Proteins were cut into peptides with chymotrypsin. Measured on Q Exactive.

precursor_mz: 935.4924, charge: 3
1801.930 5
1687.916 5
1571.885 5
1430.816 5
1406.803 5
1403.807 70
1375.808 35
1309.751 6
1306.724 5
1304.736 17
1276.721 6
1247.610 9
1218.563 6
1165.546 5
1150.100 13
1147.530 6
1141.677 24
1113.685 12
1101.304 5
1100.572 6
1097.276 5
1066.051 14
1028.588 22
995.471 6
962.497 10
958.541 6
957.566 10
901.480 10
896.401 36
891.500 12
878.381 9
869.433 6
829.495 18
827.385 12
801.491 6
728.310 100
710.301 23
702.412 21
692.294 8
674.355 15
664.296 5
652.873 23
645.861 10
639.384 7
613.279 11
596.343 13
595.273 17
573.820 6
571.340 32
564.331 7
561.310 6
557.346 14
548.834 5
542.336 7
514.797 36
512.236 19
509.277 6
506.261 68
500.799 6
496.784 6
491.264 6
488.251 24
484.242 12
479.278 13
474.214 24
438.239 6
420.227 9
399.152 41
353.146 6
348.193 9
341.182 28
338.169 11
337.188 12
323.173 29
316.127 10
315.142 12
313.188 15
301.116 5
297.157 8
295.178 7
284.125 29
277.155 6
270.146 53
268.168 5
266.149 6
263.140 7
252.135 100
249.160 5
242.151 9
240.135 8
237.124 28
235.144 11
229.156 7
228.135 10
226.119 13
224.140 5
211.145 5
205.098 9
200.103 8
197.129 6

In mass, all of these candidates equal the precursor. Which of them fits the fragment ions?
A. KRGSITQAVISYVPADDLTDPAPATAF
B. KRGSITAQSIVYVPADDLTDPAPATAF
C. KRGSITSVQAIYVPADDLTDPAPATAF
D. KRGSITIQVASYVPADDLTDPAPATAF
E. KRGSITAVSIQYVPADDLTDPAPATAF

C, that is, KRGSITSVQAIYVPADDLTDPAPATAF.

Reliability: 99%
Assignments: y2 = 237.124; internal APA = 240.135; internal PAT-H2O = 252.135; internal PAP = 266.149; internal VPA = 268.168; internal PAT = 270.146; internal PAD = 284.125; b6-H2O^2 = 313.188; internal PAPA = 337.188; y3 = 338.169; internal APAT = 341.182; internal AIY = 348.193; internal PADD = 399.152; internal PAPAT = 438.239; b9^2 = 479.278; y5-H2O = 488.251; y5 = 506.261; internal PAPATA = 509.277; internal PADDL = 512.236; b10^2 = 514.797; b5 = 542.336; b11^2 = 571.340; b12^2 = 652.873; y7 = 674.355; b13^2 = 702.412; a8 = 801.491; b8 = 829.495; b17^2 = 901.480; b9 = 957.566; b10 = 1028.588; b20^2 = 1066.051; a11 = 1113.685; b11 = 1141.677; b22^2 = 1150.100; b12 = 1304.736; a13 = 1375.808; b13 = 1403.807; b15 = 1571.885; b17 = 1801.930